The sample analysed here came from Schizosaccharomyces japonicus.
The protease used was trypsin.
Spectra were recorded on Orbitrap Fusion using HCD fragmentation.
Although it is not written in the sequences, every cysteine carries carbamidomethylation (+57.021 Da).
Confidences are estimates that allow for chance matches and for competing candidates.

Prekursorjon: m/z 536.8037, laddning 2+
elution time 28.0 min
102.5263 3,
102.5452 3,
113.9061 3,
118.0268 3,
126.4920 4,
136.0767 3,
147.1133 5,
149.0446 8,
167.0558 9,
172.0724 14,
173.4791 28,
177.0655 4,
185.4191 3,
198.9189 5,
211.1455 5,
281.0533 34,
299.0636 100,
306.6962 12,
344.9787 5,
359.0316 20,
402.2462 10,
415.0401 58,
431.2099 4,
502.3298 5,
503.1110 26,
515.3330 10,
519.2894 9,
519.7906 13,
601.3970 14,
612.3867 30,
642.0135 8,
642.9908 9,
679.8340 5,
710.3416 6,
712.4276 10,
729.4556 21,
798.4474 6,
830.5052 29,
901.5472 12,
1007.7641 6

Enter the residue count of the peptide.
Length: 10 residues.

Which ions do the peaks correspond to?
147.1133  y(1)
502.3298  y(4)
601.3970  y(5)
729.4556  y(6)
830.5052  y(7)
901.5472  y(8)
172.0724  b(2)
712.4276  y(6)-NH3

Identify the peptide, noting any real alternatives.
  GNATQVELIK - 99%

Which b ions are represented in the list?
b2.

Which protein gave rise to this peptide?
14-3-3 family protein Rad24 (rad24, B6K202), residues 76 to 85.

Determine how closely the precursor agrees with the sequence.
The m/z calculates to 536.8035, so the error is +0.4 ppm.

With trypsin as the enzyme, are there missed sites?
No site was missed.